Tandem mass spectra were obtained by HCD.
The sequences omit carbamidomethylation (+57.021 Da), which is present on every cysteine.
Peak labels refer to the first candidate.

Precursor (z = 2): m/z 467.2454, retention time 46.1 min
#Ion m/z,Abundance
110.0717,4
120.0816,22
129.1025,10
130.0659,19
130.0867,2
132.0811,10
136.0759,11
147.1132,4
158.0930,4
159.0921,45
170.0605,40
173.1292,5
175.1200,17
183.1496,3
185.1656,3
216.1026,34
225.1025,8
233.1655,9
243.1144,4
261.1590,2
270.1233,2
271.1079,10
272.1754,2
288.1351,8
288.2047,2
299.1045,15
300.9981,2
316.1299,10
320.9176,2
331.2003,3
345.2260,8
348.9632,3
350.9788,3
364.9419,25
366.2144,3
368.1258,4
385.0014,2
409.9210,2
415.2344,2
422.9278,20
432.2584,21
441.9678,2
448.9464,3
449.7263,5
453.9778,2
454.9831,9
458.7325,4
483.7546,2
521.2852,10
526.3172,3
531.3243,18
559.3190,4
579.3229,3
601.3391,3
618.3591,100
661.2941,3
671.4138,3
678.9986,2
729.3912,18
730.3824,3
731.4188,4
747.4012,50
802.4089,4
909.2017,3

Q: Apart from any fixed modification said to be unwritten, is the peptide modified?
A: The answer is no.

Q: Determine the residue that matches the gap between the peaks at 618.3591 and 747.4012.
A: A difference of 129.0421 is observed; it matches glutamate (E), residue mass 129.0426.

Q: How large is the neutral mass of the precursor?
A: Computed: 932.476 Da. Method: (m/z − 1.00728) × 2.

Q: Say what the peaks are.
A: y1-NH3 at 158.0930, W immonium at 159.0921, y1 at 175.1200, a2 at 288.1351, y2 at 288.2047, b2 at 316.1299, y3 at 345.2260, y4-NH3 at 415.2344, y4 at 432.2584, precursor-NH3++ at 458.7325, y5 at 531.3243, y6-NH3 at 601.3391, y6 at 618.3591, y7-H2O at 729.3912, y7-NH3 at 730.3824, y7 at 747.4012

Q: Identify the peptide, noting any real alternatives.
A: WESVSGLR
Confidence in the match: near certain

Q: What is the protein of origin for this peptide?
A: Junctophilin-4 (JPH4, Q96JJ6), residues 98 to 105.